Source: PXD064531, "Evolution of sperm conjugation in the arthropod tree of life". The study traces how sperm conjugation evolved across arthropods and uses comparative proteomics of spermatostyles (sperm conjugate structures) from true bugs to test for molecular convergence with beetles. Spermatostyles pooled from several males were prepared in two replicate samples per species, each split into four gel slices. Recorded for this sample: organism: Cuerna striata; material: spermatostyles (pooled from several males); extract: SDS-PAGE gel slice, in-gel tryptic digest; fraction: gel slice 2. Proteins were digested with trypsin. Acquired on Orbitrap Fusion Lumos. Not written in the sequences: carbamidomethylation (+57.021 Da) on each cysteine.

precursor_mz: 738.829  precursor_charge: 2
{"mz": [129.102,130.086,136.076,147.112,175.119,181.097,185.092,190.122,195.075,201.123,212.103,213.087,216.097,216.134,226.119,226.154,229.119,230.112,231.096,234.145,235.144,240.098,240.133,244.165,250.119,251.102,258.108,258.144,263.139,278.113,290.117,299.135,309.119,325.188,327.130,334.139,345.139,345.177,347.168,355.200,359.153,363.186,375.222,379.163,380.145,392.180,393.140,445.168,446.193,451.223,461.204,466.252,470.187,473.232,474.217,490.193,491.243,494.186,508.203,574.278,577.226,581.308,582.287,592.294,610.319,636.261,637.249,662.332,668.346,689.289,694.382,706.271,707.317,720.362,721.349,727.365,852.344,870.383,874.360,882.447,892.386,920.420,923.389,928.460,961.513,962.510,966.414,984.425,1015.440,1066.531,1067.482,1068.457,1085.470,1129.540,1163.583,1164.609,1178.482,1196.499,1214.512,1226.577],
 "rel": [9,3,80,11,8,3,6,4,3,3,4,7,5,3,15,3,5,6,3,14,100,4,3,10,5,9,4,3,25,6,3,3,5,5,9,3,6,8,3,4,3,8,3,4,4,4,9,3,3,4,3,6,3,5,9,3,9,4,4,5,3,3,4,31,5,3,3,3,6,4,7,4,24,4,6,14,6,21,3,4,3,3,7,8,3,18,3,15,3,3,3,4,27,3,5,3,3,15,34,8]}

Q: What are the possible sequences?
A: YVETNYDTQESK
Assignment confidence: 99%

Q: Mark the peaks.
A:
129.102 → y1-H2O
130.086 → y1-NH3
136.076 → imm(Y)
147.112 → y1
201.123 → VE-CO internal
212.103 → TQ-H2O internal
213.087 → ET-H2O internal
216.097 → TN internal
216.134 → y2-H2O
229.119 → VE internal
230.112 → TQ internal
231.096 → ET internal
234.145 → y2
235.144 → a2
240.098 → QE-H2O internal
250.119 → NY-CO internal
258.108 → QE internal
263.139 → b2
278.113 → NY internal
327.130 → ETN-H2O internal
345.139 → ETN internal
345.177 → y3-H2O
359.153 → TQE internal
363.186 → y3
379.163 → TNY internal
380.145 → YDT internal
392.180 → b3
393.140 → NYD internal
473.232 → y4-H2O
474.217 → y4-NH3
491.243 → y4
494.186 → TNYD internal
508.203 → ETNY internal
574.278 → y5-H2O
592.294 → y5
707.317 → y6
870.383 → y7
966.414 → y8-H2O
984.425 → y8
1068.457 → y9-NH3
1085.470 → y9
1196.499 → y10-H2O
1214.512 → y10

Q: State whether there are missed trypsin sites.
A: None.